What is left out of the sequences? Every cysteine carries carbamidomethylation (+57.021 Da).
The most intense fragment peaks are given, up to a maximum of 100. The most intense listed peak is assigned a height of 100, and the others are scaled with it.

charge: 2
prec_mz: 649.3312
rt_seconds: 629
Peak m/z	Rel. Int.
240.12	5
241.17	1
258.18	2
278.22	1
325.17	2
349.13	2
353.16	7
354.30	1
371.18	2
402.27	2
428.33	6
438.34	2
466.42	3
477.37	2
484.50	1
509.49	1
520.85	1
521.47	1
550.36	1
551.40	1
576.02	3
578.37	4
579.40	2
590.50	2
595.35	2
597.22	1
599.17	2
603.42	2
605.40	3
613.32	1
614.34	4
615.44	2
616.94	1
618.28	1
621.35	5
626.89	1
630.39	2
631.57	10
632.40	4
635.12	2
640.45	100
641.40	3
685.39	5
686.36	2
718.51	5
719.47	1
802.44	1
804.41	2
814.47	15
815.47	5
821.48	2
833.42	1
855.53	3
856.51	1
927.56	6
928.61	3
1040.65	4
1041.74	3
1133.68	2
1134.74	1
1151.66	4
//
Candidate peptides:
#1 EQLIEAHQAMK (prob. 0.99)
Elemental formula: C55H92N16O18S
Error: -1.4 ppm
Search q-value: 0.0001
From protein: Trichohyalin (Tb07.13M20.220, Q57YC0)
Residues: 279-289
Protein's organism: Trypanosoma brucei
Precursor neutral mass: 1296.648 Da
Order not shown by the fragments: E1-Q2, Q8-K11
Peaks accounted for: 240.12 = b2-H2O, 258.18 = b2, 353.16 = b3-H2O, 371.18 = b3, 466.42 = b4-H2O, 477.37 = y4, 614.34 = y5, 615.44 = y5 isotope, 640.45 = prec-H2O++, 685.39 = y6, 686.36 = y6 isotope, 814.47 = y7, 815.47 = y7 isotope, 927.56 = y8, 928.61 = y8 isotope, 1040.65 = y9, 1041.74 = y9 isotope, 1133.68 = b10-H2O, 1134.74 = b10-H2O isotope

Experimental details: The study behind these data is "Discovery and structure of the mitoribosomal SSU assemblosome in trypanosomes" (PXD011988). Source species: Trypanosoma brucei brucei TREU927. Sample conditions: strain: TREU927; material: affinity-purified mitoribosomal small subunit assembly intermediate. Proteins were cut into peptides with trypsin. Recorded on LTQ Orbitrap Elite. Low-resolution MS/MS; allow 0.5 m/z on fragment masses.